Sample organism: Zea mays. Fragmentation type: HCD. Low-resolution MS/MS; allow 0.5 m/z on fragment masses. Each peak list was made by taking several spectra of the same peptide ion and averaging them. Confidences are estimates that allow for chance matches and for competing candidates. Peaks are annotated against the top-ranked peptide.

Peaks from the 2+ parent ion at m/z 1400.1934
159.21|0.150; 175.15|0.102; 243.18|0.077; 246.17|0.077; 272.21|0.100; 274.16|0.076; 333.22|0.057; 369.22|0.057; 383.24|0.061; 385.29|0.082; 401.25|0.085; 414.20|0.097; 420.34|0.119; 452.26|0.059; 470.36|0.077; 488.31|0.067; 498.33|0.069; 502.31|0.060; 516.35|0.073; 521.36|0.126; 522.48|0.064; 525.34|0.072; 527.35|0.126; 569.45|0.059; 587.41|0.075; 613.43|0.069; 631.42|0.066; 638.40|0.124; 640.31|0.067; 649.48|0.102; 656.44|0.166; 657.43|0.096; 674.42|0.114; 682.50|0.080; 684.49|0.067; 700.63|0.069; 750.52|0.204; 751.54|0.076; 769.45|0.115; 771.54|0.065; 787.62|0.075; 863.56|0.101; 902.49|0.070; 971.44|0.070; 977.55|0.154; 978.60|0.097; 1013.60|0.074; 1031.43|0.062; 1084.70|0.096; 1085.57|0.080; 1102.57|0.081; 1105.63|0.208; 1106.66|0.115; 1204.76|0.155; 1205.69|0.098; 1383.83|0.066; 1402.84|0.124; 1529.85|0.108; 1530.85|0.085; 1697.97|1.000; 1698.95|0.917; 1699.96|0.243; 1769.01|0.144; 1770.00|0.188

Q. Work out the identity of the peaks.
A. 175.15 (y1 +R), 246.17 (y2 +A), 333.22 (y3 +S), 420.34 (y4 +S), 521.36 (y5 +T), 649.48 (y6 +Q), 750.52 (y7 +T), 863.56 (y8 +L), 977.55 (y9 +N), 1105.63 (y10 +Q), 1204.76 (y11 +V), 1529.85 (y14 +EPV), 1697.97 (y16 +PA), 1769.01 (y17 +A), 272.21 (b3 +SAL), 401.25 (b4 +E), 488.31 (b5 +S), 674.42 (b6 +W), 787.62 (b7 +L), 902.49 (b8 +D), 1031.43 (b9 +E), 1102.57 (b10 +A), 631.42 (y6-H2O), 1383.83 (y13-NH3), 383.24 (b4-H2O), 470.36 (b5-H2O), 656.44 (b6-H2O), 769.45 (b7-H2O), 1013.60 (b9-H2O), 1084.70 (b10-H2O), 751.54 (y7 13C), 978.60 (y9 13C), 1085.57 (b10-H2O 13C), 1106.66 (y10 13C), 1205.69 (y11 13C), 1530.85 (y14 13C), 1698.95 (y16 13C), 1770.00 (y17 13C)

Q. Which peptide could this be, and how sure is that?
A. SALESWLDEAPAEPVVQNLTQTSSAR
Probability correct: 99%
Other contenders: nothing close

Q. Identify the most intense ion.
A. The peak at m/z 1697.97 comes from y16, that is, the last 16 residues (PAEPVVQNLTQTSSAR), charge 1+.

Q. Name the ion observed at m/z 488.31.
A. m/z 488.31 is due to b5, that is, the first 5 residues (SALES), charge 1+.

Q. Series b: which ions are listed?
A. b3, b4, b5, b6, b7, b8, b9 and b10.

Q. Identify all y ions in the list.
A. y1, y2, y3, y4, y5, y6, y7, y8, y9, y10, y11, y14, y16 and y17.